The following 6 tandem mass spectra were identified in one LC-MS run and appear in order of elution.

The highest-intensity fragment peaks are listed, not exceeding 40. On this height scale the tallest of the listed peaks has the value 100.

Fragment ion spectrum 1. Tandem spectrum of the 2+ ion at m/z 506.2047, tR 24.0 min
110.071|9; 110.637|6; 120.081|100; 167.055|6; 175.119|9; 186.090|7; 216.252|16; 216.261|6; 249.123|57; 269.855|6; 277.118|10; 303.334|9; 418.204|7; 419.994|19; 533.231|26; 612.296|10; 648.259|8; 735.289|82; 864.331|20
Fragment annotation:
- 175.12: y1 +R
- 418.20: y3 +NE
- 533.23: y4 +D
- 648.26: y5 +D
- 735.29: y6 +S
- 864.33: y7 +E
- 277.12: b2 +FE
- 249.12: a2
- 120.08: F immonium
Peptide call: FESDDNER
Estimated confidence: 99%
Calculated mass: 1010.3941 Da | Precursor mass error: +0.7 ppm | Matched intensity: 78% | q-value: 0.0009

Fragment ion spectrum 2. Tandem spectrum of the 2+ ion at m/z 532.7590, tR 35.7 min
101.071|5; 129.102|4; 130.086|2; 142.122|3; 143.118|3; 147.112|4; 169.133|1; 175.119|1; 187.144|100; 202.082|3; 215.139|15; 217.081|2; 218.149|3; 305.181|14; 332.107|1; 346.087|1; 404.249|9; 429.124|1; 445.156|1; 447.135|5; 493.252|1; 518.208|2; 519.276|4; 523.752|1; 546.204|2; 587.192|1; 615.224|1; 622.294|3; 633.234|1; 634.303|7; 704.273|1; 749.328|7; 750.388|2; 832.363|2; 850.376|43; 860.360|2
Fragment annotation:
- 147.11: y1 +K
- 218.15: y2 +A
- 305.18: y3 +S
- 404.25: y4 +V
- 519.28: y5 +D
- 634.30: y6 +D
- 749.33: y7 +D
- 850.38: y8 +T
- 215.14: b2 +TI
- 129.10: y1-18
- 130.09: y1-17
- 832.36: y8-18
- 187.14: a2
- 523.75: precursor-18^2
- 217.08: int(TD)
- 332.11: int(TDD)
- 346.09: int(DDD)
- 445.16: int(DDDV)
- 447.14: int(TDDD)
Peptide call: TITDDDVSAK
Estimated confidence: 99%
Calculated mass: 1063.5033 Da | Precursor mass error: +0.1 ppm | Matched intensity: 87% | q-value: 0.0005

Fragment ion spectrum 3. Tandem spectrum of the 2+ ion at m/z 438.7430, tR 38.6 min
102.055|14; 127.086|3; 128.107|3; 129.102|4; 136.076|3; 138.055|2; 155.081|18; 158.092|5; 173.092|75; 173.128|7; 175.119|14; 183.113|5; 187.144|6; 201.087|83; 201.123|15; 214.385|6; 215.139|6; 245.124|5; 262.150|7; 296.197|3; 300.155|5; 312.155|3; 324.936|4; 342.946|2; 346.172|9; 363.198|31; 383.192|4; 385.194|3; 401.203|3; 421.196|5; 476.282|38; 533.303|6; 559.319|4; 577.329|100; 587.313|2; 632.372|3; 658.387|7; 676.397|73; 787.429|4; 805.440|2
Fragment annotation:
- 175.12: y1 +R
- 262.15: y2 +S
- 363.20: y3 +T
- 476.28: y4 +I
- 577.33: y5 +T
- 676.40: y6 +V
- 805.44: y7 +E
- 201.09: b2 +AE
- 300.16: b3 +V
- 401.20: b4 +T
- 158.09: y1-17
- 245.12: y2-17
- 346.17: y3-17
- 559.32: y5-18
- 658.39: y6-18
- 787.43: y7-18
- 383.19: b4-18
- 173.09: a2
- 173.13: int(VT-28)
- 183.11: int(VT-18)
- 187.14: int(TI-28)
- 201.12: int(VT)
- 215.14: int(TI)
- 102.06: E immonium
Peptide call: AEVTITSR
Estimated confidence: 99%
Calculated mass: 875.4712 Da | Precursor mass error: +0.2 ppm | Matched intensity: 88% | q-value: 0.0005

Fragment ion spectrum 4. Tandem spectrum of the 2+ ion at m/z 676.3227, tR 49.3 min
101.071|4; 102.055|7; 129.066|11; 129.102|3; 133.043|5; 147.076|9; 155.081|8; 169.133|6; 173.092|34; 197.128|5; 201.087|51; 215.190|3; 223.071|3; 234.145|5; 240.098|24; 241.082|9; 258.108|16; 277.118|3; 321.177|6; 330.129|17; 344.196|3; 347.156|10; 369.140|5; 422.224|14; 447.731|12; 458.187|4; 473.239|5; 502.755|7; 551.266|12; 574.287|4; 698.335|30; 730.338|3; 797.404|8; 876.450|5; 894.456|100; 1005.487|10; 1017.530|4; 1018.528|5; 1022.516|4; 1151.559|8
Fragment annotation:
- 234.15: y2 +SK
- 321.18: y3 +S
- 422.22: y4 +T
- 551.27: y5 +E
- 698.34: y6 +F
- 797.40: y7 +V
- 894.46: y8 +P
- 447.73: y8^2
- 1022.52: y9 +Q
- 1151.56: y10 +E
- 201.09: b2 +AE
- 330.13: b3 +E
- 458.19: b4 +Q
- 129.10: y1-18
- 876.45: y8-18
- 1005.49: y9-17
- 502.76: y9-18^2
- 173.09: a2
- 169.13: int(PV-28)
- 197.13: int(PV)
- 240.10: int(EQ-18)
- 258.11: int(EQ)
- 277.12: int(FE)
- 344.20: int(PVF)
- 473.24: int(PVFE)
- 574.29: int(PVFET)
- 101.07: Q immonium
- 102.06: E immonium
Peptide call: AEEQPVFETSSK
Estimated confidence: 99%
Calculated mass: 1350.6303 Da | Precursor mass error: +0.4 ppm | Matched intensity: 84% | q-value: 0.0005

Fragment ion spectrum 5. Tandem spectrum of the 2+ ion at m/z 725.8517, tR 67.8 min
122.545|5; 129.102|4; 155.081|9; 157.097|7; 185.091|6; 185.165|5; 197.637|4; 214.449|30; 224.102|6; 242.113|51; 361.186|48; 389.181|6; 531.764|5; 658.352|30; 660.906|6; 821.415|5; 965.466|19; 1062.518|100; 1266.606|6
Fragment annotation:
- 658.35: y6
- 821.42: y7 +Y
- 965.47: y9 +GS
- 1062.52: y10 +P
- 531.76: y10^2
- 1266.61: y12 +GF
- 185.09: b2 +SP
- 242.11: b3 +G
- 389.18: b4 +F
- 224.10: b3-18
- 157.10: a2
- 361.19: a4
- 155.08: int(PG)
Peptide call: SPGFPGSYPPSTTR
Estimated confidence: 90%
Calculated mass: 1449.6888 Da | Precursor mass error: +0.0 ppm | Matched intensity: 84% | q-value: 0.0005

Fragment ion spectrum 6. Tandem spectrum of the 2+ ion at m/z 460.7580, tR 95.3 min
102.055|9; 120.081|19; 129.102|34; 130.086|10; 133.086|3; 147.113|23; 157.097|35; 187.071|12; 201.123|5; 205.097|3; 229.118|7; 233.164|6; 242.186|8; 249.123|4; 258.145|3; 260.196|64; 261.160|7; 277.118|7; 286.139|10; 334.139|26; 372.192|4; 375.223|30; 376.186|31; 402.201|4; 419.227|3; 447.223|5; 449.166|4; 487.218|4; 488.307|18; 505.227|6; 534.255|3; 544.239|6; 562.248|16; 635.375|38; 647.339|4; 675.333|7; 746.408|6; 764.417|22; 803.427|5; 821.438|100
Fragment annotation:
- 147.11: y1 +K
- 260.20: y2 +L
- 375.22: y3 +D
- 488.31: y4 +L
- 635.38: y5 +F
- 764.42: y6 +E
- 821.44: y7 +G
- 157.10: b2 +VG
- 286.14: b3 +E
- 130.09: y1-17
- 242.19: y2-18
- 746.41: y6-18
- 803.43: y7-18
- 129.10: a2
- 258.15: a3
- 187.07: int(GE)
- 201.12: int(LD-28)
- 229.12: int(LD)
- 233.16: int(FL-28)
- 249.12: int(EF-28)
- 261.16: int(FL)
- 277.12: int(EF)
- 334.14: int(GEF)
- 376.19: int(FLD)
- 447.22: int(GEFL)
- 505.23: int(EFLD)
- 102.06: E immonium
- 120.08: F immonium
Peptide call: VGEFLDLK
Estimated confidence: 99%
Calculated mass: 919.5015 Da | Precursor mass error: -0.0 ppm | Matched intensity: 90% | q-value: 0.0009

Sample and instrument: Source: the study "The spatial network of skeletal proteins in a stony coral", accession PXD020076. Sample organism: Stylophora pistillata. The study maps spatial protein–protein interactions among the organic matrix proteins embedded in the skeleton of the stony coral Stylophora pistillata. Cleaned, powdered skeleton was chemically cross-linked with BS3, then decalcified in EDTA, giving EDTA-soluble and EDTA-insoluble protein fractions. Cross-linked peptides were identified by tandem mass spectrometry to build interaction networks. Sample conditions: material: skeleton (cleaned skeletal powder); treatment: BS3 cross-linking; extract: EDTA-soluble skeletal organic matrix. The protein sample was treated with trypsin for digestion. MS instrument: Q Exactive HF.